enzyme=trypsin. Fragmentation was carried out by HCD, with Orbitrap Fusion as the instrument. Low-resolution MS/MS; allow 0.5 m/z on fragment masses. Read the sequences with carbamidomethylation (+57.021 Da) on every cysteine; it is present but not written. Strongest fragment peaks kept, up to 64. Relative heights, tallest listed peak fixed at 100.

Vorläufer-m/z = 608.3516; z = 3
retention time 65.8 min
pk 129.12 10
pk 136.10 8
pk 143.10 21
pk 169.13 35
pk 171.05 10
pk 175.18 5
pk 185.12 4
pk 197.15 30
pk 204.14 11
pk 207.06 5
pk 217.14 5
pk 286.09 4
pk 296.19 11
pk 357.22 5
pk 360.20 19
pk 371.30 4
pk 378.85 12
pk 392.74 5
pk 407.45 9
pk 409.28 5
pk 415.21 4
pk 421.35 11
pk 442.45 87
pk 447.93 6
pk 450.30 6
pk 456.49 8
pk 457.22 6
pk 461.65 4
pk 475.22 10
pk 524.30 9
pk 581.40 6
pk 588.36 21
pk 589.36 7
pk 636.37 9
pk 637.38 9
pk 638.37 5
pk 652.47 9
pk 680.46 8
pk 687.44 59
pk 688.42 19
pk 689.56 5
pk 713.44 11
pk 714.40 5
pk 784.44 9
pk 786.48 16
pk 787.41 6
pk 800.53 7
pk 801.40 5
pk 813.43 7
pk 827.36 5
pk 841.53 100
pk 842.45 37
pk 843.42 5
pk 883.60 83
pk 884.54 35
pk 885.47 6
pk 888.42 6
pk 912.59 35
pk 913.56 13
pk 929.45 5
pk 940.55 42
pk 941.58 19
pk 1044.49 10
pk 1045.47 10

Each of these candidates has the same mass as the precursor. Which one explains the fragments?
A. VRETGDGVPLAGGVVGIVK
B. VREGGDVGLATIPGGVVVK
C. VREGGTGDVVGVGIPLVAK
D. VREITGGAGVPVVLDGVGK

(D)
Compare the matched b and y ions: 4 for A, 6 for B, 2 for C and 15 for D.

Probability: 99%
What each peak is: b9 841.53, y9 2+ 442.45, y9 883.60, y7 687.44, b10 940.55, b9 isotope 842.45, y9 isotope 884.54, y6 588.36, y7 isotope 688.42, y4 360.20, b10 isotope 941.58, y8 786.48, b9 2+ 421.35, y2 204.14, b7 713.44, y5 475.22, b8 or y17 2+ 784.44, y6 isotope 589.36, b5-H2O 581.40, y8 isotope 787.41, y5-H2O 457.22, b8 2+ 392.74, b7 isotope 714.40